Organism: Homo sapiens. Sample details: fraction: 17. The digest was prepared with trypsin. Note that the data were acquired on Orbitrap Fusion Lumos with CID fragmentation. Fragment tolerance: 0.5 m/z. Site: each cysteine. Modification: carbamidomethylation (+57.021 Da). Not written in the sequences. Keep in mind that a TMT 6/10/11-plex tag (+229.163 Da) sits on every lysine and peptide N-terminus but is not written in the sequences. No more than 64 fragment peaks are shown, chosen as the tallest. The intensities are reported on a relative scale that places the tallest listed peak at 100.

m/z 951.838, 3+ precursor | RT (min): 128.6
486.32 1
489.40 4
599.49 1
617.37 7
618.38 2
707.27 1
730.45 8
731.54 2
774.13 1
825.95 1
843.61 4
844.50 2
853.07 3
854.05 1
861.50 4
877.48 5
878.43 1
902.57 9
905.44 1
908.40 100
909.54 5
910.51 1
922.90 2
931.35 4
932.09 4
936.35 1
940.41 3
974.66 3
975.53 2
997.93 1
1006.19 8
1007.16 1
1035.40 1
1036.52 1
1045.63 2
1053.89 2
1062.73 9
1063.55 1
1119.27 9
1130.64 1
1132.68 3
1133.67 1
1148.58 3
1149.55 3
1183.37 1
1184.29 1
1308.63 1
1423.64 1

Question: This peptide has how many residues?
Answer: Residue count: 24.

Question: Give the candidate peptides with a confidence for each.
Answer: QGEYGLASICNGGGGASAMLIQKL
ID confidence: high
Other candidates: none

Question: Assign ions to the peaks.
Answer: 489.40 y2 | 617.37 y3 | 730.45 y4 | 843.61 y5 | 974.66 y6 | 1132.68 y8 | 877.48 b6 | 1148.58 b9 | 861.50 b16^2 | 940.41 b18^2 | 1006.19 b19^2 | 1062.73 b20^2 | 1119.27 b21^2 | 908.40 b23^3 | 618.38 y3 iso1 | 731.54 y4 iso1 | 878.43 b6 iso1 | 975.53 y6 iso1 | 1133.67 y8 iso1 | 1149.55 b9 iso1

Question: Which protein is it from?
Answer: Acetyl-CoA acetyltransferase, mitochondrial (ACAT1, P24752), residues 404 to 427.

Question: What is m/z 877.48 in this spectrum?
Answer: The signal at m/z 877.48 corresponds to b6, namely the first 6 residues (QGEYGL), charge 1+.

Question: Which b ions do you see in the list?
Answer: b6, b9, b16, b18, b19, b20, b21 and b23.

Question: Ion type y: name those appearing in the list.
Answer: y2, y3, y4, y5, y6 and y8.